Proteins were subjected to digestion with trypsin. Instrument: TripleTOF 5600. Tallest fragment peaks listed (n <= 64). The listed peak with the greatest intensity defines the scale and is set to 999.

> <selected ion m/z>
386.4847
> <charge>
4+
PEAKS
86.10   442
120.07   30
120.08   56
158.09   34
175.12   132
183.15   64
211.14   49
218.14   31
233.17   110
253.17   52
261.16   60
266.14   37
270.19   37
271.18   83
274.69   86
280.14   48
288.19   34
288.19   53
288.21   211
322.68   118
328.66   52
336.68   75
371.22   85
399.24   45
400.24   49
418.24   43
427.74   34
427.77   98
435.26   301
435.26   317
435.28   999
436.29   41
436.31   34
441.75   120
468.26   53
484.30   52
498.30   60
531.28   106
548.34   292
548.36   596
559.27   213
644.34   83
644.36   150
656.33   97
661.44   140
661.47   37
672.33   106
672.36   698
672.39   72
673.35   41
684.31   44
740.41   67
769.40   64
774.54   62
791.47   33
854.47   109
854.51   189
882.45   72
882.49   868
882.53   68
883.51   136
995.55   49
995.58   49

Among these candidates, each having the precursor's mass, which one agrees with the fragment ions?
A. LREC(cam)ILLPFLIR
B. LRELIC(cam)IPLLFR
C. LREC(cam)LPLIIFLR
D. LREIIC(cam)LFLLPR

LREC(cam)LPLIIFLR, choice C. Matched b and y ion counts: 12 for A, 9 for B, 19 for C and 3 for D.

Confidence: 99%
Fragment assignments: 435.28 (y3), 882.49 (b7), 672.36 (b5), 548.36 (y4), 86.10 (imm L/I), 559.27 (b4), 288.21 (y2), 644.36 (a5), 661.44 (y5), 175.12 (y1), 441.75 (b7^2), 531.28 (a4), 274.69 (y4^2), 271.18 (y2-NH3), 336.68 (b5^2), 183.15 (internal-LP-CO), 769.40 (b6), 774.54 (y6), 498.30 (b8^2), 120.08 (imm F), 253.17 (b2-NH3), 211.14 (internal-LP), 995.58 (b8), 399.24 (b3), 418.24 (y3-NH3), 436.29 (y7^2), 270.19 (b2), 158.09 (y1-NH3), 218.14 (y3^2)